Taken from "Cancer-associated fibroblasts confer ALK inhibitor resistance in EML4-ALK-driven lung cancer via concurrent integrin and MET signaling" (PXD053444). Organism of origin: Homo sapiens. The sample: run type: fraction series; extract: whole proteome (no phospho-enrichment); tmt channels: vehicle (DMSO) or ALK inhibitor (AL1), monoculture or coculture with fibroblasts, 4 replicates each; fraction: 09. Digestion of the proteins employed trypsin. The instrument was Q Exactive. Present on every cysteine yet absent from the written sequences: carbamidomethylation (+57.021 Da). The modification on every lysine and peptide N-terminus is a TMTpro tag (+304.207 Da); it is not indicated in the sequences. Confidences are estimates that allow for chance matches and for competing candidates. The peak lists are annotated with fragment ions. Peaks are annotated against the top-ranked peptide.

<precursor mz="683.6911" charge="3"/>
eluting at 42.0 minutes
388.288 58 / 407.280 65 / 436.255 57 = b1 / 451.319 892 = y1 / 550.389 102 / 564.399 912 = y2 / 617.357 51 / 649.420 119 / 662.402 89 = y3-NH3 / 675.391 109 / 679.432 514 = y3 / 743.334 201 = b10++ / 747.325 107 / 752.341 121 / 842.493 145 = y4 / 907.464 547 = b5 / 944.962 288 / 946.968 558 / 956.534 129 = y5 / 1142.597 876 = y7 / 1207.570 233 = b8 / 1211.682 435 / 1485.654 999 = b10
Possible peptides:
1. MRAEDGENYDIK, probability 99%
Elemental formula: C75[13C]14H143N19[15N]4O29S
Calculated monoisotopic mass: 2048.0494 Da
Error: +1.0 ppm
Matched intensity: 74%
Bonds covered: 7 of 11
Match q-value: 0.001
Protein: Tubulin-specific chaperone A (TBCA, O75347)
Location: 40-51
Observed mass: 2048.051 Da
Order taken from the database: R2-D5, G6-E7